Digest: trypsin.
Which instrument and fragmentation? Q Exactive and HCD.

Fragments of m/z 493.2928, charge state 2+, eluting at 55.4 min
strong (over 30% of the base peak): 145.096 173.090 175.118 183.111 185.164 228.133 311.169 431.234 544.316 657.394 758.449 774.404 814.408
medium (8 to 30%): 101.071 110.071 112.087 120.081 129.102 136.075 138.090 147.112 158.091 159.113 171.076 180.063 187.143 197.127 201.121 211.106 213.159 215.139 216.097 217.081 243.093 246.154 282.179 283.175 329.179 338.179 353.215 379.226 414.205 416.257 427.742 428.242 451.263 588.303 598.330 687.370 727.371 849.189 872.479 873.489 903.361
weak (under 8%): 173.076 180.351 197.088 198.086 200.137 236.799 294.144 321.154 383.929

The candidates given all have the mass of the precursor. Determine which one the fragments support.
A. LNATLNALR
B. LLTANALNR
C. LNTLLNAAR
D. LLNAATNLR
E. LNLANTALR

Choice C (LNTLLNAAR). Matched b and y ions stand at 4 for A, 2 for B, 9 for C, 2 for D and 4 for E.

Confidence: 0.99
Matched peaks: 175.12 is y1 +R; 246.15 is y2 +A; 431.23 is y4 +NA; 544.32 is y5 +L; 657.39 is y6 +L; 758.45 is y7 +T; 872.48 is y8 +N; 228.13 is b2 +LN; 329.18 is b3 +T; 158.09 is y1-NH3; 414.21 is y4-NH3; 427.74 is y8-H2O++; 428.24 is y8-NH3++; 211.11 is b2-NH3; 311.17 is b3-H2O; 200.14 is a2; 112.09 is imm. R-NH3